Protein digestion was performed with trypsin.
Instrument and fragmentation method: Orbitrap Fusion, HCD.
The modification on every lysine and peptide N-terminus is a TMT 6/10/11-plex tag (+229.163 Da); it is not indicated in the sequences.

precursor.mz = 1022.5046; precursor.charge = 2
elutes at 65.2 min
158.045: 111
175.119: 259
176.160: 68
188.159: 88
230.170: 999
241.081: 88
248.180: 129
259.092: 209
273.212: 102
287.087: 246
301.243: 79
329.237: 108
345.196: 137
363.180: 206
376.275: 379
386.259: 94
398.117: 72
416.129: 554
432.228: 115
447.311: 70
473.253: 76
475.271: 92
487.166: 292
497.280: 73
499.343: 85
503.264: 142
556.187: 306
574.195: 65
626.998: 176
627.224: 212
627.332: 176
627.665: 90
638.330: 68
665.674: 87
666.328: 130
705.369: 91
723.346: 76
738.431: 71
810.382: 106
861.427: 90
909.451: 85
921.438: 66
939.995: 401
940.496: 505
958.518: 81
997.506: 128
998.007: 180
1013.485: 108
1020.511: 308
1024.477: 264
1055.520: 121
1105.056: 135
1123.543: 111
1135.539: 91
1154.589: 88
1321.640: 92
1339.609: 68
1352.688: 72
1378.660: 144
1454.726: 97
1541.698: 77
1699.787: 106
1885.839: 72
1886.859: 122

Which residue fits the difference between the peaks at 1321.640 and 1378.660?
The interval measures 57.020 and matches glycine (G), residue mass 57.021.

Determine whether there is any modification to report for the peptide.
No modifications to list.

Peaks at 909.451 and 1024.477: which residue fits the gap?
For a gap of 115.026, the match is aspartate (D), with residue mass 115.027.

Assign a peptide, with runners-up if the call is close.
{"DSAYGSVDVSEMAVAASR": "90%"}

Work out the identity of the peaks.
y1 at 175.119 | whole tag at 230.170 | b1 at 345.196 | b2 at 432.228 | a3 at 475.271 | b3 at 503.264 | a4 at 638.330 | b4 at 666.328 | y7 at 705.369 | b5 at 723.346 | b6 at 810.382 | b7 at 909.451 | y9 at 921.438 | prec-H2O++ at 1013.485 | y10 at 1020.511 | b8 at 1024.477 | b9 at 1123.543 | y11 at 1135.539 | y13 at 1321.640 | b11 at 1339.609 | y14 at 1378.660 | b13 at 1541.698 | y17 at 1699.787

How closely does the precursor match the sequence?
Error +8.1 ppm vs. calculated m/z 1022.4964.

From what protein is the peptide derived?
GH19382p (CT15864, Q8SZT8), residues 507 to 524.

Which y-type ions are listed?
y1, y7, y9, y10, y11, y13, y14 and y17.